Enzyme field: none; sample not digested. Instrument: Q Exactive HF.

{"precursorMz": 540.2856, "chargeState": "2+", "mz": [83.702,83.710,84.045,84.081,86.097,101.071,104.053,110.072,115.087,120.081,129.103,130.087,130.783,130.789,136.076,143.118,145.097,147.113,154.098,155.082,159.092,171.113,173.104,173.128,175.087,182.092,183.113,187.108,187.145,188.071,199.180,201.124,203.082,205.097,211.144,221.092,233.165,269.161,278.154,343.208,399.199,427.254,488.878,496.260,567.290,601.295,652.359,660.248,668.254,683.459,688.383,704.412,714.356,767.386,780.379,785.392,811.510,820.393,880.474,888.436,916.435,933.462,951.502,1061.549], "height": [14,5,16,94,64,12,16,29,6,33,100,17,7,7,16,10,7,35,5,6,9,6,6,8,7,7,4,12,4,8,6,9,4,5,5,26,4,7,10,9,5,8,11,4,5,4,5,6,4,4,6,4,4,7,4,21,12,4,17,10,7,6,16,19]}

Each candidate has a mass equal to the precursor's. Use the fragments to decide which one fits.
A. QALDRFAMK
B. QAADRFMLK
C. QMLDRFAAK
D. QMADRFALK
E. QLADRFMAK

QALDRFAMK, candidate A. How many b and y ions match? 8 for A, 5 for B, 3 for C, 4 for D and 6 for E.

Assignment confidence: almost certain, 99%
Marked peaks:
m/z 147.11: y1 +K
m/z 278.15: y2 +M
m/z 496.26: y4 +FA
m/z 652.36: y5 +R
m/z 767.39: y6 +D
m/z 880.47: y7 +L
m/z 951.50: y8 +A
m/z 933.46: b8
m/z 129.10: y1-H2O
m/z 130.09: y1-NH3
m/z 182.09: b2-H2O
m/z 567.29: b5-NH3
m/z 714.36: b6-NH3
m/z 785.39: b7-NH3
m/z 916.44: b8-NH3
m/z 101.07: a1
m/z 84.05: imm. Q-NH3
m/z 84.08: imm. K-NH3
m/z 86.10: imm. L/I
m/z 104.05: imm. M
m/z 120.08: imm. F